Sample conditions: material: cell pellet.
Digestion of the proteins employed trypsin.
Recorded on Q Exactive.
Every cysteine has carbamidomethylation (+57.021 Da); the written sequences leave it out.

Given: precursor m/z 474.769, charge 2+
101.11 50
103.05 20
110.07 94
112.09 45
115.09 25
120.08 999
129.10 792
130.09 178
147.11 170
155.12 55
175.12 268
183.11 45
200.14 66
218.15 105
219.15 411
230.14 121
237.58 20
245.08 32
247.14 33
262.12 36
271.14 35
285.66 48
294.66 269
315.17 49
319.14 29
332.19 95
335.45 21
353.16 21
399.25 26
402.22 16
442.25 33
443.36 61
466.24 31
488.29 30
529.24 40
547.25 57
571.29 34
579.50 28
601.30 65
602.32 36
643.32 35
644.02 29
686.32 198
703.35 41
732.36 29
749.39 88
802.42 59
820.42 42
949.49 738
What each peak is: {"101.11": "a1", "120.08": "Imm-F", "129.10": "y1-H2O", "130.09": "y1-NH3", "147.11": "y1", "183.11": "b2-NH3", "200.14": "b2", "218.15": "y2", "271.14": "int NGV", "315.17": "y3-NH3", "319.14": "int FNG", "332.19": "y3", "488.29": "y5", "602.32": "y6", "732.36": "y7-NH3", "749.39": "y7", "802.42": "b8", "820.42": "y8"}
Ranking:
- KAFNGVNAK	99%
Elemental formula: C42H69N13O12; Share of listed intensity explained: 50%; Bonds covered: 7 of 8; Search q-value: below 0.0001; From protein: Leucine Rich Repeat protein (FUT82_15790, A0A0B7H2V0); Precursor neutral mass: 947.523 Da; Order not shown by the fragments: G5-V6